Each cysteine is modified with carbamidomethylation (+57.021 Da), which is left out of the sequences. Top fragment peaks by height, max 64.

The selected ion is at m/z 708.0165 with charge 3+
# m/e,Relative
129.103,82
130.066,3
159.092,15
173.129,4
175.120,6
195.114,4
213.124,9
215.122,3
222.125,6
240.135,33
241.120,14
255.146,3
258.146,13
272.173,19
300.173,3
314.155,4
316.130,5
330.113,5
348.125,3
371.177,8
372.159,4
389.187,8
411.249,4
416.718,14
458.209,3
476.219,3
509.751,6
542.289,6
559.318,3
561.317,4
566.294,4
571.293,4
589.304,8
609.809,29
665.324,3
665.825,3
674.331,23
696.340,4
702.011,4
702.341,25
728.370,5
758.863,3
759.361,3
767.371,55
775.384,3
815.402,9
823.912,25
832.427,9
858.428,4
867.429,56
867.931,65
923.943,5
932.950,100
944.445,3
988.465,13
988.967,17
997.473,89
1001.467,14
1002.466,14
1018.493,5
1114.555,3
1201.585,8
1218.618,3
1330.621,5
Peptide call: KEMSLWESLGESWMRPR - high, 99%
Modified residues: none
Elemental formula: C93H144N26O27S2
Theoretical neutral mass: 2121.0136 Da
Precursor error: +6.6 ppm
Cleavages seen: 13 of 16
Protein match: Epidermal growth factor receptor kinase substrate 8-like protein 2 (EPS8L2, Q9H6S3)
Position in protein: 387-403
Observed mass: 2121.028 Da
Order taken from the database: G10-E11, S12-W13, M14-R15
Fragment matches:
- 175.120: y1
- 272.173: y2
- 559.318: y4
- 832.427: y6
- 416.718: y6++
- 1018.493: y8
- 509.751: y8++
- 566.294: y9++
- 1218.618: y10
- 609.809: y10++
- 674.331: y11++
- 767.371: y12++
- 823.912: y13++
- 867.429: y14++
- 932.950: y15++
- 997.473: y16++
- 258.146: b2
- 389.187: b3
- 476.219: b4
- 589.304: b5
- 775.384: b6
- 255.146: y2-NH3
- 411.249: y3-NH3
- 542.289: y4-NH3
- 728.370: y5-NH3
- 815.402: y6-NH3
- 944.445: y7-NH3
- 1001.467: y8-NH3
- 1114.555: y9-NH3
- 1201.585: y10-NH3
- 1330.621: y11-NH3
- 665.324: y11-H2O++
- 758.863: y12-NH3++
- 858.428: y14-H2O++
- 923.943: y15-H2O++
- 988.465: y16-H2O++
- 988.967: y16-NH3++
- 240.135: b2-H2O
- 241.120: b2-NH3
- 371.177: b3-H2O
- 372.159: b3-NH3
- 458.209: b4-H2O
- 571.293: b5-H2O
- 702.011: precursor-H2O+++
- 702.341: precursor-NH3+++
- 300.173: internal LW
- 316.130: internal WE
- 330.113: internal EMS-H2O
- 348.125: internal EMS
- 159.092: immonium W
- 665.825: y11-H2O++ iso1
- 759.361: y12-NH3++ iso1
- 867.931: y14++ iso1
- 1002.466: y8-NH3 iso1

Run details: The sample was obtained from Homo sapiens. The experiment used HCD for fragmentation.